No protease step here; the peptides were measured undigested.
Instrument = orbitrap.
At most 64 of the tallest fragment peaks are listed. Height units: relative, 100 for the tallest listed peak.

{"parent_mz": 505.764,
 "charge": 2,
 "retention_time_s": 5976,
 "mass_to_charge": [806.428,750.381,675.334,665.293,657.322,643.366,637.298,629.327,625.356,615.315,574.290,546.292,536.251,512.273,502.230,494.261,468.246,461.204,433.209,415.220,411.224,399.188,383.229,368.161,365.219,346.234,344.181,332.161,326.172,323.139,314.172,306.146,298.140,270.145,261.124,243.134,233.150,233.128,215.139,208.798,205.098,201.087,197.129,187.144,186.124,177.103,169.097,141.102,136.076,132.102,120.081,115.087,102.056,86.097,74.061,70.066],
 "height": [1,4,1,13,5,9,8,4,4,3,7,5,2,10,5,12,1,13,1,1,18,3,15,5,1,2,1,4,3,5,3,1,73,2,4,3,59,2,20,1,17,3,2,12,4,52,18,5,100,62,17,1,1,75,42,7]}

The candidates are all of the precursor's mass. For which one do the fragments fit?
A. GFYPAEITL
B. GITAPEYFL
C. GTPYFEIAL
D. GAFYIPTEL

Option A.

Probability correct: 99%
Peaks accounted for: 132.102 [y1], 233.150 [y2], 346.234 [y3], 643.366 [y6], 806.428 [y7], 205.098 [b2], 368.161 [b3], 536.251 [b5], 665.293 [b6], 215.139 [y2-H2O], 625.356 [y6-H2O], 177.103 [a2], 637.298 [a6], 141.102 [int(PA-CO)], 169.097 [int(PA)], 201.087 [int(AE)], 233.128 [int(YP-CO)], 243.134 [int(EI)], 261.124 [int(YP)], 298.140 [int(PAE)], 314.172 [int(AEI)], 326.172 [int(EIT-H2O)], 332.161 [int(YPA)], 344.181 [int(EIT)], 411.224 [int(PAEI)], 415.220 [int(AEIT)], 461.204 [int(YPAE)], 512.273 [int(PAEIT)], 70.066 [imm P], 74.061 [imm T], 86.097 [imm L/I], 102.056 [imm E], 120.081 [imm F], 136.076 [imm Y]